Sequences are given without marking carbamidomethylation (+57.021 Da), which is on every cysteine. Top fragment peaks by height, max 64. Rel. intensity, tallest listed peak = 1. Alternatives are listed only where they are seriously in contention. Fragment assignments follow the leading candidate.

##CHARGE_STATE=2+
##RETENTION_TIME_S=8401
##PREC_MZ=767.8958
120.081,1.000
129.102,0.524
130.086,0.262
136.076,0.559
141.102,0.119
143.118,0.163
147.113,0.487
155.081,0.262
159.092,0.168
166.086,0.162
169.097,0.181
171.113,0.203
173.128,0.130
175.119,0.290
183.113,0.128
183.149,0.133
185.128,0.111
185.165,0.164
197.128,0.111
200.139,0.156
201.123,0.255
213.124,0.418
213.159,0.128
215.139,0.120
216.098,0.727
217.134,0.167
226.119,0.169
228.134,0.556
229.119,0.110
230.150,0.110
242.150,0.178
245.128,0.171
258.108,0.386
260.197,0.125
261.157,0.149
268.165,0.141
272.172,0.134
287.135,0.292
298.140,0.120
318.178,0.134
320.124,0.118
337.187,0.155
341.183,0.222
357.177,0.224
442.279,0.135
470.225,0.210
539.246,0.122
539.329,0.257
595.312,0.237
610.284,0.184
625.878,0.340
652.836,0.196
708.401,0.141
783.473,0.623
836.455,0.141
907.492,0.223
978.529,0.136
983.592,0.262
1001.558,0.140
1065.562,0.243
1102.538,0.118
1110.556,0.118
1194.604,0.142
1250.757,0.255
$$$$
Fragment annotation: {"y1": 147.113, "y2": 260.197, "y5": 595.312, "y6": 708.401, "y7": 836.455, "y8": 907.492, "y9": 978.529, "y10": 1065.562, "y11": 1194.604, "b2": 213.124, "b3": 341.183, "b4": 470.225, "y1-H2O": 129.102, "y1-NH3": 130.086, "y10-CH4SO": 1001.558, "y12-H2O^2": 652.836, "b5-H2O": 539.246, "b6-H2O": 610.284, "a2": 185.128, "int(VQE)": 357.177}
First choice: [Acetyl]-AVQESAAQLSM[Oxidation]TLK (very strong)
Mods: acetylation on the N-terminus and oxidation on M11
Calculated mass: 1533.7709 Da
Matched intensity: 30%
Backbone bonds with an ion: 10 of 13
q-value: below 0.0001
Organism: Homo sapiens
Neutral mass: 1533.777 Da

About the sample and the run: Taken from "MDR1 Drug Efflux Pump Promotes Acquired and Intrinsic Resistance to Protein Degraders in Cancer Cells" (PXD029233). The sample comes from Homo sapiens. Conditions of this sample: strain: SUM159; material: cancer cells; resistance: MZ1-resistant; extract: total proteome. Enzyme: trypsin. Method used for fragmentation: HCD.